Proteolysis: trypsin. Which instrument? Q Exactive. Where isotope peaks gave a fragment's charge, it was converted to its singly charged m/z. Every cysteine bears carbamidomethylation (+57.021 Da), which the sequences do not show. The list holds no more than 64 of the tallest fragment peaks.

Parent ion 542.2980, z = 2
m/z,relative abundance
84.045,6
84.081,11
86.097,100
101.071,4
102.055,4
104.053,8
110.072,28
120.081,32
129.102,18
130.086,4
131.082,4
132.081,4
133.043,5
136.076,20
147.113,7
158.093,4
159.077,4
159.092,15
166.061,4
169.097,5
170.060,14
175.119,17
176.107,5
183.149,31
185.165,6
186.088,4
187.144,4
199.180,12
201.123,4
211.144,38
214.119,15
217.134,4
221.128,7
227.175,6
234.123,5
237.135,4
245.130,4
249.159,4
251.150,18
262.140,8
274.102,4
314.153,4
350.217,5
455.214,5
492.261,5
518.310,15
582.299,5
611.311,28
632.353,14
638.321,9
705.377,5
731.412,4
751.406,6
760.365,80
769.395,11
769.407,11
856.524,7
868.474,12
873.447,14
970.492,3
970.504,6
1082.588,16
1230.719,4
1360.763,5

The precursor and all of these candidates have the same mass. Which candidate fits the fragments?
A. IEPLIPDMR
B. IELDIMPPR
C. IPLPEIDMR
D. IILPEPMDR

Final answer: C, IPLPEIDMR.

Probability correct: 98%
Peak identities:
mz,ion
84.045,immonium E-H2O
86.097,immonium L/I
102.055,immonium E
104.053,immonium M
158.093,y1-NH3+
175.119,y1+
183.149,a2+
211.144,b2+
455.214,internal-PEID
760.365,y6+
873.447,y7+
970.504,y8+